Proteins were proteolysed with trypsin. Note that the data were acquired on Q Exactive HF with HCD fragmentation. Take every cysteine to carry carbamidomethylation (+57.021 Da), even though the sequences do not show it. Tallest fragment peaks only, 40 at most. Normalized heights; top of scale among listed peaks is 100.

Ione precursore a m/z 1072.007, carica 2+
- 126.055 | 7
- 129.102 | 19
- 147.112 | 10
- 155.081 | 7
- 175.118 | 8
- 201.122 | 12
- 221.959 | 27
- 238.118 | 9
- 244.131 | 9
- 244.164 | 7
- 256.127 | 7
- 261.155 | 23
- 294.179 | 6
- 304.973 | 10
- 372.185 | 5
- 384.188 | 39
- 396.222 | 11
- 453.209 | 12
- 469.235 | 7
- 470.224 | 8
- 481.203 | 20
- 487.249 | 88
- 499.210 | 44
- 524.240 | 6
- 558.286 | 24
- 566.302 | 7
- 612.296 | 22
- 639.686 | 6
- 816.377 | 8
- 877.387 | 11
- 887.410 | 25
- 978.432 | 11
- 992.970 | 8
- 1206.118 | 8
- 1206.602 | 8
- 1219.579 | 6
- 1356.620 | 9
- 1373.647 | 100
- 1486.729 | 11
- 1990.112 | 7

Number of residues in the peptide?
Residues: 21.

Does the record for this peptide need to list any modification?
Modifications to report: none.

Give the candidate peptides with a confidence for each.
ASPGTQDLPGIQTGMMAPENK
ID confidence: firm, 99%

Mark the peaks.
| m/z | ion |
|---|---|
| 147.112 | y1 |
| 261.155 | y2 |
| 487.249 | y4 |
| 558.286 | y5 |
| 877.387 | y8 |
| 978.432 | y9 |
| 1219.579 | y11 |
| 1373.647 | y13 |
| 1486.729 | y14 |
| 992.970 | y19^2 |
| 256.127 | b3 |
| 129.102 | y1-H2O |
| 244.131 | y2-NH3 |
| 372.185 | y3-H2O |
| 469.235 | y4-H2O |
| 470.224 | y4-NH3 |
| 1356.620 | y13-NH3 |
| 238.118 | b3-H2O |
| 524.240 | b6-H2O |
| 155.081 | int. PG |
| 384.188 | int. PGTQ |
| 396.222 | int. PGIQ |
| 499.210 | int. PGTQD |
| 612.296 | int. PGTQDL |